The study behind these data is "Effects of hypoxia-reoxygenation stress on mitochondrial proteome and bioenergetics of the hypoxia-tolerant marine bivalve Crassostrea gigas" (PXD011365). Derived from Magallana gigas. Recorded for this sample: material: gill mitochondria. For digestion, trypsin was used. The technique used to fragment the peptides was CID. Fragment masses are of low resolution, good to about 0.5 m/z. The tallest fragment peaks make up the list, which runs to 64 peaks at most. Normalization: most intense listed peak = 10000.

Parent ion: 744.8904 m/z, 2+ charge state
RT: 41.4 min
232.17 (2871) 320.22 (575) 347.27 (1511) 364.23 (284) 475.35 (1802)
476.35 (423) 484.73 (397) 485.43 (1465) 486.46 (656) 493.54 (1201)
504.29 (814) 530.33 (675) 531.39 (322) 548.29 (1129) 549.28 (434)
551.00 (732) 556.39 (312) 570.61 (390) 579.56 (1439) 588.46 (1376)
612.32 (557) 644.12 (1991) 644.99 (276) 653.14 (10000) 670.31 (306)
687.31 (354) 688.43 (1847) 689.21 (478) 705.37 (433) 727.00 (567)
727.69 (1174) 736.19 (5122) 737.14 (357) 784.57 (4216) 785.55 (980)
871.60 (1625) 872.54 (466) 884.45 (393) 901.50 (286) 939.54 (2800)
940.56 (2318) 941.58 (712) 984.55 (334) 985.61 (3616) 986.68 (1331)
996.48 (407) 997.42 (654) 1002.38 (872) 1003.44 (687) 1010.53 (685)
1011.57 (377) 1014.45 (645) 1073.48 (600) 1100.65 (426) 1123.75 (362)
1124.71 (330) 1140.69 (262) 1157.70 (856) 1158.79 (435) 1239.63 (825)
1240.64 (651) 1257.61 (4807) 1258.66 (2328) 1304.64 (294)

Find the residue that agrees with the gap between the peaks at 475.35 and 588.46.
The gap equals 113.11 and corresponds to leucine or isoleucine (L/I), which has a residue mass of 113.08.

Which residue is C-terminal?
It is arginine (R).

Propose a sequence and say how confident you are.
  LAFGDNSPVIKDGR, near certain, 99%

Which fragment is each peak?
232.17,y(2)
347.27,y(3)
475.35,y(4)
588.46,y(5)
784.57,y(7)
871.60,y(8)
985.61,y(9)
493.54,y(9)++
1100.65,y(10)
551.00,y(10)++
1157.70,y(11)
579.56,y(11)++
653.14,y(12)++
504.29,b(5)
705.37,b(7)
901.50,b(9)
1257.61,b(12)
1140.69,y(11)-NH3
644.12,y(12)-H2O++
884.45,b(9)-NH3
1239.63,b(12)-H2O
688.43,y(13)++ or b(7)-NH3
736.19,precursor-H2O++
785.55,y(7) isotope
872.54,y(8) isotope
986.68,y(9) isotope
1158.79,y(11) isotope
1258.66,b(12) isotope

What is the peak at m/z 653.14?
You are looking at y(12)++ at m/z 653.14, which corresponds to the last 12 residues (FGDNSPVIKDGR), charge 2+.

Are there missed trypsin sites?
Total missed: 1 (after K11).

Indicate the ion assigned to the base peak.
For m/z 653.14, the assignment is y(12)++: the last 12 residues (FGDNSPVIKDGR), charge 2+.